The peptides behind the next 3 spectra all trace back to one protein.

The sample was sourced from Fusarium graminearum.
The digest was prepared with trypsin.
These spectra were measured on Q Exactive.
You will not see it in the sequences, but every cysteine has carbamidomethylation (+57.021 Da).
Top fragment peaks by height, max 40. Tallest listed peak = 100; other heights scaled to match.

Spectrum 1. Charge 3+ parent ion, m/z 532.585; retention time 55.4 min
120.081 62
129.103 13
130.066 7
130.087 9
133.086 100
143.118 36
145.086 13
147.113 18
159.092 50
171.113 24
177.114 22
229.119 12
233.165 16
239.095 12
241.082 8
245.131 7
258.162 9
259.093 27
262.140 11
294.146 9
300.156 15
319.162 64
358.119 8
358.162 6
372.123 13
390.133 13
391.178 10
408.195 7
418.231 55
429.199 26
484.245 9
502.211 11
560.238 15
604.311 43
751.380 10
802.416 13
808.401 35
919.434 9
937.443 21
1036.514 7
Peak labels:
  120.081 imm F
  129.103 y1-H2O
  130.087 y1-NH3
  143.118 a2
  147.113 y1
  159.092 imm W
  171.113 b2
  229.119 VE internal
  241.082 EE-H2O internal
  259.093 EE internal
  262.140 y2
  294.146 y5-NH3++
  300.156 b3
  319.162 y3
  358.162 VEE internal
  372.123 EEM-H2O internal
  390.133 EEM internal
  391.178 GFW internal
  418.231 y4
  429.199 b4
  560.238 b5
  604.311 y5
  751.380 y6
  808.401 y7
  919.434 y8-H2O
  937.443 y8
  1036.514 y9
Top candidate: AVEEMVEGFWVGDK (firm)

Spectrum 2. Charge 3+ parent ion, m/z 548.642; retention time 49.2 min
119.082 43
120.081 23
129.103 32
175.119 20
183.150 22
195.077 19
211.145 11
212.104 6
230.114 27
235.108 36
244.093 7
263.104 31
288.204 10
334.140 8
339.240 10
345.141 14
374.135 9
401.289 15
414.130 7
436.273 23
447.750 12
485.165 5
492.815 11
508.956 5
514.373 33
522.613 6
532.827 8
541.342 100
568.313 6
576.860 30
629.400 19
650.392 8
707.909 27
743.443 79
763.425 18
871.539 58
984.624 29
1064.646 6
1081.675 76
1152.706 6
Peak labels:
  120.081 imm F
  175.119 y1
  183.150 PL-CO internal
  211.145 PL internal
  212.104 b2-H2O
  230.114 b2
  235.108 DF-CO internal
  244.093 QD internal
  263.104 DF internal
  288.204 y2
  334.140 DFA internal
  339.240 PLK internal
  345.141 b3
  401.289 y3
  436.273 y7++
  492.815 y8++
  514.373 y4
  532.827 y9-NH3++
  541.342 y9++
  568.313 PLKND internal
  576.860 y10++
  629.400 y5
  650.392 y11++
  707.909 y12++
  743.443 y6
  763.425 y13-NH3++
  871.539 y7
  984.624 y8
  1064.646 y9-NH3
  1081.675 y9
  1152.706 y10
Top candidate: TQDFAPLKNDLLLR (firm)

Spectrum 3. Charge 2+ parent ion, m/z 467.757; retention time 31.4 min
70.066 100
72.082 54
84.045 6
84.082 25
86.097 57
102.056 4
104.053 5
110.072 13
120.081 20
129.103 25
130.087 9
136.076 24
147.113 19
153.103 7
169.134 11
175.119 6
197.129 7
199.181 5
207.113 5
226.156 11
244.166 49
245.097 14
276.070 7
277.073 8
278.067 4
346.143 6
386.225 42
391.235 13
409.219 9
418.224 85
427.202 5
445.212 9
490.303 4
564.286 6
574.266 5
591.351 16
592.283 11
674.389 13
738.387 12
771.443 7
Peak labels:
  70.066 imm P
  72.082 imm V
  84.082 imm K-NH3
  104.053 imm M
  120.081 imm F
  129.103 y1-H2O
  130.087 y1-NH3
  147.113 y1
  169.134 a2
  197.129 b2
  226.156 y2-H2O
  244.166 y2
  245.097 PM[+15.9949] internal
  346.143 PM[+15.9949]T internal
  386.225 y7-CH4SO++
  391.235 y3
  409.219 y7-H2O++
  418.224 y7++
  427.202 b4-H2O
  445.212 b4
  490.303 y4
  591.351 y5
  592.283 PM[+15.9949]TVF internal
  674.389 y6-CH4SO
  738.387 y6
  771.443 y7-CH4SO
Top candidate: VPM[+15.9949]TVFPK (firm)

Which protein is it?
Uroporphyrinogen decarboxylase (FUG_LOCUS580641, A0A2H3FUA0, Gibberella zeae).

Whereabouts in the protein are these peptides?
TQDFAPLKNDLLLR (2-15), VPMTVFPK (255-262), AVEEMVEGFWVGDK (320-333).

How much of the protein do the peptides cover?
Residue count: 36 covered of 366 total (10%).